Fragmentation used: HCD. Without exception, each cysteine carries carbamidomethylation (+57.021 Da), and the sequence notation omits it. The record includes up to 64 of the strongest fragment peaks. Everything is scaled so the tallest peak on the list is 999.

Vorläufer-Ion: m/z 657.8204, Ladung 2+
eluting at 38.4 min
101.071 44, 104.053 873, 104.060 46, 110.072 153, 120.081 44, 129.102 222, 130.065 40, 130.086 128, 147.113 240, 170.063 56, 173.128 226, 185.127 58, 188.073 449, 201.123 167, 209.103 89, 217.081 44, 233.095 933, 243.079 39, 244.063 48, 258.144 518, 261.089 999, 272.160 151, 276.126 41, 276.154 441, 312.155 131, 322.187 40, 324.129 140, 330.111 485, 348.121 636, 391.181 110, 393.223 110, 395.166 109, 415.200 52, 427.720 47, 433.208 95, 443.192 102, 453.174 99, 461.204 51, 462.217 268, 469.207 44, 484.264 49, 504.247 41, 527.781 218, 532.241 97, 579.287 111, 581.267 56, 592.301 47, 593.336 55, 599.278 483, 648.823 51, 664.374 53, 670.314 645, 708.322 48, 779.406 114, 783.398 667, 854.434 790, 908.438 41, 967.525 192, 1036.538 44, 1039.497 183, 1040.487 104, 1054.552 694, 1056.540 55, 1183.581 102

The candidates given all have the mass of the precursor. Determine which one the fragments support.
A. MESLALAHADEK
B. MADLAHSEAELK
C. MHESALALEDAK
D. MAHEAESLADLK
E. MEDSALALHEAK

Pick A, MESLALAHADEK. How many b and y ions match? 20 for A, 3 for B, 4 for C, 3 for D and 6 for E.

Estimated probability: 99%
Explained peaks:
mz,ion
147.113,y1
276.154,y2
391.181,y3
462.217,y4
599.278,y5
670.314,y6
783.398,y7
854.434,y8
427.720,y8^2+
967.525,y9
484.264,y9^2+
1054.552,y10
527.781,y10^2+
1183.581,y11
592.301,y11^2+
261.089,b2
348.121,b3
461.204,b4
532.241,b5
1039.497,b10
129.102,y1-18
130.086,y1-17
258.144,y2-18
581.267,y5-18
1036.538,y10-18
243.079,b2-18
330.111,b3-18
443.192,b4-18
233.095,a2
433.208,a4
504.247,a5
173.128,internal SL-28
185.127,internal LA
201.123,internal SL
209.103,internal AH
217.081,internal ES
272.160,internal SLA
322.187,internal LAH
324.129,internal HAD
393.223,internal ALAH
395.166,internal AHAD
453.174,internal HADE
104.053,immonium M
110.072,immonium H